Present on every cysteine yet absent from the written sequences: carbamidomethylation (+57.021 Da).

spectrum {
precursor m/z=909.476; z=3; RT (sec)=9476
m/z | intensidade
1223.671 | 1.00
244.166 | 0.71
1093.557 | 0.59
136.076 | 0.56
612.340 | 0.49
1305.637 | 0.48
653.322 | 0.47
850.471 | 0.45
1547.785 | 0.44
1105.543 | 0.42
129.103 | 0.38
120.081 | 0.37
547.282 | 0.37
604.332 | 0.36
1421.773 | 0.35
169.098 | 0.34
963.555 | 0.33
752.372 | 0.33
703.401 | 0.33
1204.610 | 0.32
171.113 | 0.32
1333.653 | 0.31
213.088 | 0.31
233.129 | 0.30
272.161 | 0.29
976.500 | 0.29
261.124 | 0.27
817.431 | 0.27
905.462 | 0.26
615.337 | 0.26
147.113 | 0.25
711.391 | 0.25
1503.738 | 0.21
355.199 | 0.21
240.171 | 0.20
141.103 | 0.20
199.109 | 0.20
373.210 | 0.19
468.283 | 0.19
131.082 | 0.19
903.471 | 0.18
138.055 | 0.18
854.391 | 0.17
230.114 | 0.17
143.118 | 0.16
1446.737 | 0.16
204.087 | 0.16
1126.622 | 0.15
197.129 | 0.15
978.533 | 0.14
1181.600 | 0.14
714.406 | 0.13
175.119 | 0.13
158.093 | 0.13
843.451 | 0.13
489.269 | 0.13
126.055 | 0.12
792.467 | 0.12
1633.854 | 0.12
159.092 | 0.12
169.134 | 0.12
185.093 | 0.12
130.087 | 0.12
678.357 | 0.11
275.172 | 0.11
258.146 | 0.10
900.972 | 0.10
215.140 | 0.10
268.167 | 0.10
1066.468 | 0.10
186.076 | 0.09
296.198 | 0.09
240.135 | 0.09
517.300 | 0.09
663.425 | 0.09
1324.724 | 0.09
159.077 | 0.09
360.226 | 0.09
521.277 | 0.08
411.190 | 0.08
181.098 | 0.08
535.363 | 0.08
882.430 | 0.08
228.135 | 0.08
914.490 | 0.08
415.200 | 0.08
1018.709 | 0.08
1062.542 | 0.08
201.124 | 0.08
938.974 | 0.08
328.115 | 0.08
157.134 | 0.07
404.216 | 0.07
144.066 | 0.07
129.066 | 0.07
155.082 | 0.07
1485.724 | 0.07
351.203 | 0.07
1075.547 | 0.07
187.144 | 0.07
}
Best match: PK[+14.0157]PVVQEGEDPDPTPYLFVSLEQK
Match probability: 85%
Modified residues: methylation on K2
Elemental formula: C125H192N28O40
Calculated monoisotopic mass: 2725.3851 Da
Intensity explained: 60%
Backbone bonds with an ion: 18 of 23
Peak identities: 120.081 imm(F), 129.103 y1-H2O, 130.087 y1-NH3, 136.076 imm(Y), 147.113 y1, 169.134 internal PV-CO, 171.113 internal PT-CO, 181.098 internal PT-H2O, 185.093 internal DP-CO, 197.129 internal PV, 199.109 internal PT, 201.124 internal SL, 213.088 internal DP, 228.135 internal VQ, 233.129 internal PY-CO, 240.171 b2, 258.146 y2-NH3, 261.124 internal PY, 275.172 y2, 296.198 internal PVV, 328.115 internal DPD, 404.216 y3, 411.190 internal PDPT, 517.300 y4, 521.277 internal PYLF, 535.363 b5, 547.282 b10++, 604.332 y5, 612.340 y10++, 653.322 b12++, 663.425 b6, 703.401 y6, 711.391 y12++, 752.372 b14++, 792.467 b7, 817.431 y14++, 850.471 y7, 882.430 b16++, 903.471 parent-H2O+++, 938.974 b17++, 963.555 y8, 978.533 b9, 1075.547 b10-H2O, 1093.557 b10, 1126.622 y9, 1223.671 y10, 1305.637 b12, 1324.724 y11, 1421.773 y12, 1485.724 b14-H2O, 1503.738 b14, 1633.854 y14

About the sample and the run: This one is from Bombyx mori. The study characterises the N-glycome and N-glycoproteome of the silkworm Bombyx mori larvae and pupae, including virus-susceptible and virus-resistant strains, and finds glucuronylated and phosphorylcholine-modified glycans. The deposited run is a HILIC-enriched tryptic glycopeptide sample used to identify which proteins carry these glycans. Sample details: extract: HILIC glycopeptide enrichment, trypsin in-solution digest. Cleaved with trypsin. Acquired on Q Exactive HF with HCD.